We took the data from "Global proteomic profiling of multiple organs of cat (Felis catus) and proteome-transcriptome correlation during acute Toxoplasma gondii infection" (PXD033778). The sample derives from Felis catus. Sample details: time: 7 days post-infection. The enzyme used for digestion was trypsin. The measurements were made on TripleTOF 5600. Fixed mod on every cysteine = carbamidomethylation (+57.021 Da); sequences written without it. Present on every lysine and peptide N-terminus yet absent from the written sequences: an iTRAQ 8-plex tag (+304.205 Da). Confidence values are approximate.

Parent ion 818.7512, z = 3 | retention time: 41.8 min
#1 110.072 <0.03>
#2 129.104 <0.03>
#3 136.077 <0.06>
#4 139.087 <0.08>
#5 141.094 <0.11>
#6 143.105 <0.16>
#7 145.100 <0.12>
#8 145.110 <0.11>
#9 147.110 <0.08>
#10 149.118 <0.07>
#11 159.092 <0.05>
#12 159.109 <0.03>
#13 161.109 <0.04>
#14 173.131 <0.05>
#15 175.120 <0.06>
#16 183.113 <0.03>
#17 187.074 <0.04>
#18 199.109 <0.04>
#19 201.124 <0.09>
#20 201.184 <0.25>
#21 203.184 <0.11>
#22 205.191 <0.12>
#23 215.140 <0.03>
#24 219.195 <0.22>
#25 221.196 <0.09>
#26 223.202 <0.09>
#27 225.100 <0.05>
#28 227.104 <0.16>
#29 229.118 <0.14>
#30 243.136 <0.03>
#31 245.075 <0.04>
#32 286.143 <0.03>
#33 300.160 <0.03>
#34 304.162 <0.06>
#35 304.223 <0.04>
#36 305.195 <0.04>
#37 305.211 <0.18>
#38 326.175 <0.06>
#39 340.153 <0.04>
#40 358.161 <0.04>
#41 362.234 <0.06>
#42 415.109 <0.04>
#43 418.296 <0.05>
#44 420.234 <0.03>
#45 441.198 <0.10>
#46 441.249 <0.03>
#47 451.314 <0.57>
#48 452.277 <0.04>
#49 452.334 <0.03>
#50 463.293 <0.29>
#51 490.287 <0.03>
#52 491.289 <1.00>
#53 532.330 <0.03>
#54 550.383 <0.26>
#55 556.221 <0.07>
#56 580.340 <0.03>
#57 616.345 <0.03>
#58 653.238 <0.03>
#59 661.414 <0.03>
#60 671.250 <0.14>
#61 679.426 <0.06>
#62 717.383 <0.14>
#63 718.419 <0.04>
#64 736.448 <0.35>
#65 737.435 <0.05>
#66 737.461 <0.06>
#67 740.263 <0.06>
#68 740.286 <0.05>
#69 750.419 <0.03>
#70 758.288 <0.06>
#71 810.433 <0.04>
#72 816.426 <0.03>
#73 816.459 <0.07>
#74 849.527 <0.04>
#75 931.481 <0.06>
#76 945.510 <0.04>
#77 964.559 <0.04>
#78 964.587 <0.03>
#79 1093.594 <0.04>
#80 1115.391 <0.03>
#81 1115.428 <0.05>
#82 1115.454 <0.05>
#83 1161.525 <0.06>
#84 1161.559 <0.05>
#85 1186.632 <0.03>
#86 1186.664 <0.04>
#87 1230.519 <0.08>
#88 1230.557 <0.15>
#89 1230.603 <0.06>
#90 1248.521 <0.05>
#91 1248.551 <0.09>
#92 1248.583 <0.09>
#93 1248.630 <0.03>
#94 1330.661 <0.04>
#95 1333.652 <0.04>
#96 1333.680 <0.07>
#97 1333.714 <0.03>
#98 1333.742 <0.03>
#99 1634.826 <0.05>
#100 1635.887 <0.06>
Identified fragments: y1 = 451.31, y2 = 550.38, y3 = 679.43, y4 = 736.45, y5 = 849.53, y6 = 964.56, y7 = 1093.59, b1 = 491.29, b3 = 717.38, b4 = 816.46, b5 = 931.48, b7 = 1161.53, b8 = 1248.58, y3-H2O = 661.41, b8-H2O = 1230.56, a1 = 463.29, int(IED) = 358.16, int(PEVD) = 441.20, int(PEVDD) = 556.22, int(PEVDDD) = 671.25, imm(W) = 159.09, whole tag = 305.21
Putative IDs:
1. WPEVDDDSIEDLGEVK | high, 99%
PTMs: only the fixed ones
Chemical formula: C94[13C]14H168N24[15N]2O38
Monoisotopic mass: 2453.2423 Da
Mass error: -4.3 ppm
Matched intensity: 45%
Cleavages seen: 13 of 15
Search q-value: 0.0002
Taxon: Felis catus